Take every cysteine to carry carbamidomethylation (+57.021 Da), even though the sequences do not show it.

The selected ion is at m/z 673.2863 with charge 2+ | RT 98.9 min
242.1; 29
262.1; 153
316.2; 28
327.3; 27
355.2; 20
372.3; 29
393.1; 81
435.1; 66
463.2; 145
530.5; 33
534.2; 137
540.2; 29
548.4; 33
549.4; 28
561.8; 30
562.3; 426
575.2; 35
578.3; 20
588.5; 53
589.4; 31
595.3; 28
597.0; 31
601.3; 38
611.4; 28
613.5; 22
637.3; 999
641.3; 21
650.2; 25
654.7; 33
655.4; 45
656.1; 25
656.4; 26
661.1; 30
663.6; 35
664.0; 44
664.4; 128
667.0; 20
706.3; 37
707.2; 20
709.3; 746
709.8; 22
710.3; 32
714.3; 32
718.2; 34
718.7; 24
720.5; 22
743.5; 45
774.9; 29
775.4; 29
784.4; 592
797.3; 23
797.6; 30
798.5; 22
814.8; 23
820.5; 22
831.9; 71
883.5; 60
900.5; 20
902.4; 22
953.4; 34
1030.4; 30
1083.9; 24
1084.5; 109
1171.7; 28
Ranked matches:
1. [Gln->pyro-Glu]-QGM[Oxidation]FVM[Oxidation]PFMSR (99%)
Mods: cyclisation to pyroglutamate on the N-terminus, oxidation on M3 and oxidation on M6
Chemical formula: C59H88N14O16S3
Theoretical neutral mass: 1344.5665 Da
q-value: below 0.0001
Measured neutral mass: 1344.558 Da
Order not shown by the fragments: Q1-M3, S10-R11
Ions assigned:
262.1 y_2
316.2 b_3
393.1 y_3
435.1 a_4
463.2 b_4
534.2 a_5
540.2 y_4
562.3 b_5
637.3 y_5
664.4 precursor-H2O++
709.3 b_6
784.4 y_6
883.5 y_7
953.4 b_8
1030.4 y_8
1084.5 b_9

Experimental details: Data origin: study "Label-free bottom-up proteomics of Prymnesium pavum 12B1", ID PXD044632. Sample organism: Prymnesium parvum. Conditions of this sample: strain: 12B1; material: lyophilized cell pellet; extract: tryptic peptides (urea/SDS lysate). The enzyme used for digestion was trypsin. Fragmentation: CID; instrument: Orbitrap Fusion. Fragment masses are of low resolution, good to about 0.5 m/z.